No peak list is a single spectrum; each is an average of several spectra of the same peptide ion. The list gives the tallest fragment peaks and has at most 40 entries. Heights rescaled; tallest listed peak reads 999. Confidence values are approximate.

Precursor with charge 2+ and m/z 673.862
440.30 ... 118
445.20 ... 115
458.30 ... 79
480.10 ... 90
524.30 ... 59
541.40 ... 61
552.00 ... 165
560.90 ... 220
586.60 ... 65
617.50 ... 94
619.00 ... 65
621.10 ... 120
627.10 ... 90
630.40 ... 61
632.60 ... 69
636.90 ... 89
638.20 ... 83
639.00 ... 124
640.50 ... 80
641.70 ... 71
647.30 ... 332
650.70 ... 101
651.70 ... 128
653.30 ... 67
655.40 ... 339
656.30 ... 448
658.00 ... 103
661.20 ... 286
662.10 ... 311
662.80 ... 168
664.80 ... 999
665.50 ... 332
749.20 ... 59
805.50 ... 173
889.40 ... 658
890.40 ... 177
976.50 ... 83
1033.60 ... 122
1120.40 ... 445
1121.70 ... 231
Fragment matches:
889.40  y9
445.20  y9^2+
976.50  y10
1033.60  y11
1120.40  y12
560.90  y12^2+
617.50  y13^2+
458.30  b5
440.30  b5-H2O
664.80  precursor-H2O^2+
890.40  y9 isotope
Likeliest peptide: LLSGSPSSSSSPLK (90%)
Modified residues: none | Share of listed intensity explained: 42% | Bonds covered: 5 of 13 | Organism: Schizosaccharomyces pombe | Residues whose order the peaks leave open: P6-K14

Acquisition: Organism(s): Schizosaccharomyces pombe. Fragmentation | CID. Fragment masses are of low resolution, good to about 0.5 m/z.